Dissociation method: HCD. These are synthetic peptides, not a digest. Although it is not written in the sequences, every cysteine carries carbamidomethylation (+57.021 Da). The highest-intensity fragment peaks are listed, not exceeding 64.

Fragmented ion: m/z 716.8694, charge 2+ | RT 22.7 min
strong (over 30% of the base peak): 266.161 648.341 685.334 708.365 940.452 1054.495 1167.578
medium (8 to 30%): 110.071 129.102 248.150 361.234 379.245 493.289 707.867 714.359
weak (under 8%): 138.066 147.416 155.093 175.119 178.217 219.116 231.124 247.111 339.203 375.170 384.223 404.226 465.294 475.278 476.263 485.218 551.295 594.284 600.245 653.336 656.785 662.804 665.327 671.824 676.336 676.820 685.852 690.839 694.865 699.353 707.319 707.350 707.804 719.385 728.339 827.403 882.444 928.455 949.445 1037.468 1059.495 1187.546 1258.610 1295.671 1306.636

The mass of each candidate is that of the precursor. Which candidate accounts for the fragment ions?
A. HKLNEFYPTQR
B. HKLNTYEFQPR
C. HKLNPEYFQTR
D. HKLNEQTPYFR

Choice C (HKLNPEYFQTR). The counts of b and y ions that match are 11 for A, 11 for B, 15 for C and 10 for D.

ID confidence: 0.99
Fragment matches: y1 175.119, y3 404.226, y4 551.295, y5 714.359, y7 940.452, y8 1054.495, y9 1167.578, y10 1295.671, y10 2+ 648.341, b2 266.161, b3 379.245, b4 493.289, b6 719.385, b7 882.444, b10 1258.610, y8-NH3 1037.468, b2-H2O 248.150, b3-H2O 361.234, b4-H2O 475.278, b4-NH3 476.263, a4 465.294, parent-H2O 2+ 707.867, Imm-H 110.071, parent-H2O 2+ isotope 708.365